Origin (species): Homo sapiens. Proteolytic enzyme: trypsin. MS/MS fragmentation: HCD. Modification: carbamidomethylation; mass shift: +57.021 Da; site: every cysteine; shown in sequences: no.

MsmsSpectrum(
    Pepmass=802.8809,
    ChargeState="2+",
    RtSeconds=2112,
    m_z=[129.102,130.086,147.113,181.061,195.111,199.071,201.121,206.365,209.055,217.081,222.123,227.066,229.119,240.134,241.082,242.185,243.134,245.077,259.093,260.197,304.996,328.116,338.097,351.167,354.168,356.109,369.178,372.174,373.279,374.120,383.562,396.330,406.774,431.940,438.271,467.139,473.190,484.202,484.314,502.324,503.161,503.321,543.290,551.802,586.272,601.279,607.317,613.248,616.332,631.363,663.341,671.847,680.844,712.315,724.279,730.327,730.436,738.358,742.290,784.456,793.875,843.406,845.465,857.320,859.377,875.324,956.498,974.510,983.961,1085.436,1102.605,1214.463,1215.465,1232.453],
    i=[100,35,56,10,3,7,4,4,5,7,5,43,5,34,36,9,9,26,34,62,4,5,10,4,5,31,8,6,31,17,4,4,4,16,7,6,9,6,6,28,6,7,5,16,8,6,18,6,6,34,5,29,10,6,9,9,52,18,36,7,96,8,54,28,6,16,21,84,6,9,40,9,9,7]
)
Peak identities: 147.113: y1, 260.197: y2, 373.279: y3, 502.324: y4, 631.363: y5, 730.436: y6, 845.465: y7, 974.510: y8, 1102.605: y9, 551.802: y9^2+, 616.332: y10^2+, 680.844: y11^2+, 738.358: y12^2+, 245.077: b2, 374.120: b3, 503.161: b4, 875.324: b7, 129.102: y1-H2O, 130.086: y1-NH3, 242.185: y2-H2O, 484.314: y4-H2O, 956.498: y8-H2O, 543.290: y9-NH3^2+, 607.317: y10-H2O^2+, 671.847: y11-H2O^2+, 227.066: b2-H2O, 356.109: b3-H2O, 613.248: b5-H2O, 742.290: b6-H2O, 857.320: b7-H2O, 1085.436: b9-H2O, 1214.463: b10-H2O, 1215.465: b10-NH3, 217.081: a2, 793.875: parent-H2O^2+, 229.119: internal VE, 241.082: internal EE-H2O, 243.134: internal EL, 259.093: internal EE, 354.168: internal EEL-H2O, 372.174: internal EEL, 473.190: internal EDVE
Call: EDEEKEDVEELLK (almost certain, 99%)
Modifications: none
Formula: C67H109N15O30
Matched intensity: 83%
Bond coverage: 12 of 12
Protein match: Aprataxin and PNK-like factor (APLF, Q8IW19)
Residues: 490-502
Neutral mass: 1603.747 Da
Residues the ladder does not order: none